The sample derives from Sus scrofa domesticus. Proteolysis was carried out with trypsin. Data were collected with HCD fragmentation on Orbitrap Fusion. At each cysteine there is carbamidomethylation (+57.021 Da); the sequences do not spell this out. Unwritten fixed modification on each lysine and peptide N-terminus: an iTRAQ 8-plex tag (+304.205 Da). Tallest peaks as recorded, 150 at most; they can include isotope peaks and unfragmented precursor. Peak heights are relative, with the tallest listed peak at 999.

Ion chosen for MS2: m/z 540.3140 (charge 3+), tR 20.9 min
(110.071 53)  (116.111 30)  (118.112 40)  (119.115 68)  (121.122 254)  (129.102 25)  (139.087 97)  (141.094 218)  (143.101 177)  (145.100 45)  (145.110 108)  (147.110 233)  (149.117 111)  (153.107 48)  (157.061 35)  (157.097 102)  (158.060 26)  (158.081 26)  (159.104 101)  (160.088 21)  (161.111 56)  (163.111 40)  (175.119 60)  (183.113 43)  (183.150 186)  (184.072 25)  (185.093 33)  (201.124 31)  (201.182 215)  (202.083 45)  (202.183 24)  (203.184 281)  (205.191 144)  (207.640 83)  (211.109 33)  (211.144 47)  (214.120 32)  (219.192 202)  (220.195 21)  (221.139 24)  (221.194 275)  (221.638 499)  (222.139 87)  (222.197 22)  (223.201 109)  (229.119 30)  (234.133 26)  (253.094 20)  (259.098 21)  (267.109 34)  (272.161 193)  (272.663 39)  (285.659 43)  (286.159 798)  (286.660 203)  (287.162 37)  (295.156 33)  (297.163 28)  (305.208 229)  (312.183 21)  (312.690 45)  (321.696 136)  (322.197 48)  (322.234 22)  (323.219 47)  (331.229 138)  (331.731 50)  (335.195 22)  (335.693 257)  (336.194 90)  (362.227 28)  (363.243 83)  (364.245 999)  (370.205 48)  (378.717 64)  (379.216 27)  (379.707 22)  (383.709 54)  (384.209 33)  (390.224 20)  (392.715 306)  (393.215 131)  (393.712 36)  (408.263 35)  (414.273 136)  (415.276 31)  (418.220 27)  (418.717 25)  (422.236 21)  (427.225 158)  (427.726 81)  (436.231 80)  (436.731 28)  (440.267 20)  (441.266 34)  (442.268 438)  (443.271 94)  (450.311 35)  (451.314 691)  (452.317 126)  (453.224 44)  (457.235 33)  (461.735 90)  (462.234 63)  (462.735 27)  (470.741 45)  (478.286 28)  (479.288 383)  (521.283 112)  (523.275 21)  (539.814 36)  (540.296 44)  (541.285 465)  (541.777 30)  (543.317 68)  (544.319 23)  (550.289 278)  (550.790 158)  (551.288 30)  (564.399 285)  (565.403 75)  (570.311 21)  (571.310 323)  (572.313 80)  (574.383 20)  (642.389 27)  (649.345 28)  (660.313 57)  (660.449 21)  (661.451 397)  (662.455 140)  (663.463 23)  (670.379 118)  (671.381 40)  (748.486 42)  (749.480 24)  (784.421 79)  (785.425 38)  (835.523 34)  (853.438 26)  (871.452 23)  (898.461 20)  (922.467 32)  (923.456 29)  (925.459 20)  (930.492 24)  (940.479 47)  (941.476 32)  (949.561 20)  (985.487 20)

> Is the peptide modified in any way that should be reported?
No, nothing to report.

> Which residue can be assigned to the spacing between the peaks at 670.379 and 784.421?
The two peaks differ by 114.042; this matches asparagine (N), residue mass 114.043.

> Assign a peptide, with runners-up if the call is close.
HEVNSSPLK - 99%

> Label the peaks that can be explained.
451.314	y1 +K
564.399	y2 +L
661.451	y3 +P
331.229	y3^2+
748.486	y4 +S
949.561	y6 +NS
442.268	b1 +H
221.638	b1^2+
571.310	b2 +E
286.159	b2^2+
670.379	b3 +V
335.693	b3^2+
784.421	b4 +N
392.715	b4^2+
871.452	b5 +S
436.231	b5^2+
383.709	b4-H2O^2+
853.438	b5-H2O
427.225	b5-H2O^2+
940.479	b6-H2O
470.741	b6-H2O^2+
414.273	a1
543.317	a2
642.389	a3
183.150	internal PL-CO
184.072	internal NS-H2O
201.124	internal EV-CO
202.083	internal NS
211.109	internal EV-H2O
211.144	internal PL
229.119	internal EV
110.071	Imm-H
305.208	tag ion
116.111	reporter ion
118.112	reporter ion
119.115	reporter ion
121.122	reporter ion
222.139	b1^2+ isotope
286.660	b2^2+ isotope
287.162	b2^2+ 2nd isotope
331.731	y3^2+ isotope
336.194	b3^2+ isotope
384.209	b4-H2O^2+ isotope
393.215	b4^2+ isotope
415.276	a1 isotope
427.726	b5-H2O^2+ isotope
436.731	b5^2+ isotope
443.271	b1 isotope
452.317	y1 isotope
544.319	a2 isotope
565.403	y2 isotope
572.313	b2 isotope
662.455	y3 isotope
663.463	y3 2nd isotope
671.381	b3 isotope
785.425	b4 isotope
941.476	b6-H2O isotope

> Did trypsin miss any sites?
It has none.

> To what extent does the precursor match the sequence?
Theory gives m/z 540.3173; the error is then -6.1 ppm.

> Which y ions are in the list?
y1, y2, y3, y4 and y6.

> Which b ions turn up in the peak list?
b1, b2, b3, b4 and b5.